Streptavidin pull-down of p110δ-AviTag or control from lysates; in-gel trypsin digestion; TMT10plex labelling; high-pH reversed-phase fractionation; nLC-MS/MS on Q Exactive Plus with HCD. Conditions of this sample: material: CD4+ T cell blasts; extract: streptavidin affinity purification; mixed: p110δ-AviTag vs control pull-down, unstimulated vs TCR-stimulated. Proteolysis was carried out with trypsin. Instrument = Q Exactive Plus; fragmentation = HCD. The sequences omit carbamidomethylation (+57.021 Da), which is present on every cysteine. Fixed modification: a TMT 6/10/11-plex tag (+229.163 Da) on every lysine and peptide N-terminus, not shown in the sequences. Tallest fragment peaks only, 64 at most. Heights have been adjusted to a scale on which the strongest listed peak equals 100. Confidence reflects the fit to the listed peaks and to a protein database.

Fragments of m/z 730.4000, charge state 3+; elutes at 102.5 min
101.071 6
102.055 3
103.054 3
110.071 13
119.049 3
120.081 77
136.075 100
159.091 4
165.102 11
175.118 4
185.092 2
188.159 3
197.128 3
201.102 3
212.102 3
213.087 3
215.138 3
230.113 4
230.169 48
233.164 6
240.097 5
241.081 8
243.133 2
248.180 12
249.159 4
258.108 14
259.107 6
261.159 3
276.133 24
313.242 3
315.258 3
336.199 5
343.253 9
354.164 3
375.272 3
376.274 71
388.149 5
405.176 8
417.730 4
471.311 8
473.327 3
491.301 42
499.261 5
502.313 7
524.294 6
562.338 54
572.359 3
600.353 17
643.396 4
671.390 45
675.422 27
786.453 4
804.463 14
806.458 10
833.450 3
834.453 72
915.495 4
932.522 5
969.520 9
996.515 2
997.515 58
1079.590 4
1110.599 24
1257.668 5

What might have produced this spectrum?
* LQEAYYIFQELADK - 99%

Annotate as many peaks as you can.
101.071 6 imm. Q
102.055 3 imm. E
103.054 3 unknown
110.071 13 unknown
119.049 3 unknown
120.081 77 imm. F
136.075 100 imm. Y
159.091 4 unknown
165.102 11 unknown
175.118 4 unknown
185.092 2 unknown
188.159 3 unknown
197.128 3 unknown
201.102 3 unknown
212.102 3 unknown
213.087 3 unknown
215.138 3 int EL-CO
230.113 4 int QE-CO
230.169 48 tag ion
233.164 6 int IF-CO
240.097 5 int QE-H2O
241.081 8 unknown
243.133 2 int EL
248.180 12 unknown
249.159 4 unknown
258.108 14 int QE
259.107 6 unknown
261.159 3 int IF
276.133 24 int FQ
313.242 3 unknown
315.258 3 a1
336.199 5 unknown
343.253 9 b1
354.164 3 unknown
375.272 3 unknown
376.274 71 y1
388.149 5 unknown
405.176 8 int FQE
417.730 4 unknown
471.311 8 b2
473.327 3 unknown
491.301 42 y2
499.261 5 unknown
502.313 7 unknown
524.294 6 unknown
562.338 54 y3
572.359 3 a3
600.353 17 b3
643.396 4 a4
671.390 45 b4
675.422 27 y4
786.453 4 y5-H2O
804.463 14 y5
806.458 10 a5
833.450 3 unknown
834.453 72 b5
915.495 4 y6-NH3
932.522 5 y6
969.520 9 a6
996.515 2 unknown
997.515 58 b6
1079.590 4 y7
1110.599 24 b7
1257.668 5 b8

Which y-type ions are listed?
y1, y2, y3, y4, y5, y6 and y7.